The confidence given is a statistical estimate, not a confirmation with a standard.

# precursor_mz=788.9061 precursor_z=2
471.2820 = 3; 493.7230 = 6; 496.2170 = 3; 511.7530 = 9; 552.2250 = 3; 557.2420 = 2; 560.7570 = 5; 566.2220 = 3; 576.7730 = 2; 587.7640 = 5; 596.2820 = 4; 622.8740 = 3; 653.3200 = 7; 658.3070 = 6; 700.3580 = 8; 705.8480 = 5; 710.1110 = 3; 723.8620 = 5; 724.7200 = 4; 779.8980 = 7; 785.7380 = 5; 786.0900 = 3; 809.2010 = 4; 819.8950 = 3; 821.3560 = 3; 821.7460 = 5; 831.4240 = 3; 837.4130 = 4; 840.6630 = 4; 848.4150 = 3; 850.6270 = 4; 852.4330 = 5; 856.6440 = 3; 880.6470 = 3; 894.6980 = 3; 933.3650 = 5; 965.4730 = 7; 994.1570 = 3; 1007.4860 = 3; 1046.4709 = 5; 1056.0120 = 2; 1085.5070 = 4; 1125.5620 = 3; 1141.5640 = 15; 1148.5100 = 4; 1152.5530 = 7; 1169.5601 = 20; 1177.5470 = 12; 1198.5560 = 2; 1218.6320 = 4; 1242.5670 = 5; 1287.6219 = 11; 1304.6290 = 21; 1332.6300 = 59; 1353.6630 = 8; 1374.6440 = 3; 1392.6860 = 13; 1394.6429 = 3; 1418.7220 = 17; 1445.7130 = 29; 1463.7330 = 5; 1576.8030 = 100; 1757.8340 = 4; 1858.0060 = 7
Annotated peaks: {"1177.5470": "y10", "653.3200": "y11²⁺ +K", "1392.6860": "y12 +S", "1463.7330": "y13 +A", "471.2820": "b5", "700.3580": "b7 +ND", "837.4130": "b8 +H", "965.4730": "b9 +Q", "511.7530": "b10²⁺ +G", "1169.5601": "b11 +F", "1332.6300": "b12 +Y", "1445.7130": "b13 +L", "1287.6219": "y11-H2O", "1374.6440": "y12-H2O", "723.8620": "y13-NH3²⁺", "1152.5530": "b11-NH3", "576.7730": "b11-NH3²⁺", "658.3070": "b12-NH3²⁺", "1141.5640": "a11", "1304.6290": "a12", "779.8980": "p-H2O²⁺", "1576.8030": "p", "496.2170": "internal-QGFY"}
Match: IASKANDHQGFYLL [very strong, 99%]
Elemental formula: C72H109N19O21
Mass error: -4.4 ppm
Source protein: Exportin-2 (CSE1L, P55060)
Residues: 738-751
Precursor neutral mass: 1575.798 Da

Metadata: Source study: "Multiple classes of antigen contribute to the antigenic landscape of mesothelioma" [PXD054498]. Source species: Homo sapiens. Sample conditions: material: pleural effusion cells; clinical group: epithelioid malignant pleural mesothelioma; extract: HLA class I peptides (W6/32 immunoprecipitation). Digestion: none; peptides measured without protease treatment. Tandem mass spectra were obtained on Bruker Daltonics timsTOF series.